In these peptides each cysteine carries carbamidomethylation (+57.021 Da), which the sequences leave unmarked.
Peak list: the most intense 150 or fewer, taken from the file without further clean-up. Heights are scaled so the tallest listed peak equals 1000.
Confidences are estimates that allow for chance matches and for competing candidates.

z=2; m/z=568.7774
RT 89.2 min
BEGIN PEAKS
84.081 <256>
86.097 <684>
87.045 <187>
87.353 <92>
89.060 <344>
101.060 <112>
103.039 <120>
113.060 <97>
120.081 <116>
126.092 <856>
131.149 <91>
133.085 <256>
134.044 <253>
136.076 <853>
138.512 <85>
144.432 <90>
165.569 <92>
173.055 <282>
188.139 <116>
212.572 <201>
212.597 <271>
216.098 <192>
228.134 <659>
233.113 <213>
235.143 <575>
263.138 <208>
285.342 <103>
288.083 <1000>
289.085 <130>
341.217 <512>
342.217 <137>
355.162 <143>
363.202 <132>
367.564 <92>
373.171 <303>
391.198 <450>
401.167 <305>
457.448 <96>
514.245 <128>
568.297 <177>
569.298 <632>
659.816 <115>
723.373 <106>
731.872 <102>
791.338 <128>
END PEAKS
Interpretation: DGDILGK[Acetyl]YVD
Match confidence: high, 99%
Modifications: acetylation on K7
Chemical formula: C50H77N11O19
Calculated monoisotopic mass: 1135.5397 Da
Precursor mass error: +0.5 ppm
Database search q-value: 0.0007
Species: Homo sapiens
Neutral mass: 1135.540 Da
Residues whose order the peaks leave open: D1-G2, G6-Y8
Fragment matches:
y1: 134.044
y2: 233.113
b2: 173.055
b3: 288.083
b4: 401.167
b5: 514.245
b7-H2O: 723.373
a4: 373.171
internal LGK[Acetyl]: 341.217
internal GK[Acetyl]Y: 391.198
immonium L/I: 86.097
immonium K(ac)-NH3: 126.092
immonium Y: 136.076
b3 M+1: 289.085
internal LGK[Acetyl] M+1: 342.217

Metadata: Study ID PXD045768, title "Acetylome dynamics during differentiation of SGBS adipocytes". Species: Homo sapiens. Recorded for this sample: strain: SGBS; material: differentiating adipocytes (cells); treatment: adipogenic differentiation; extract: acetyl-lysine immunoaffinity enriched peptides. The digesting enzyme was trypsin. For these measurements the instrument was Q Exactive HF.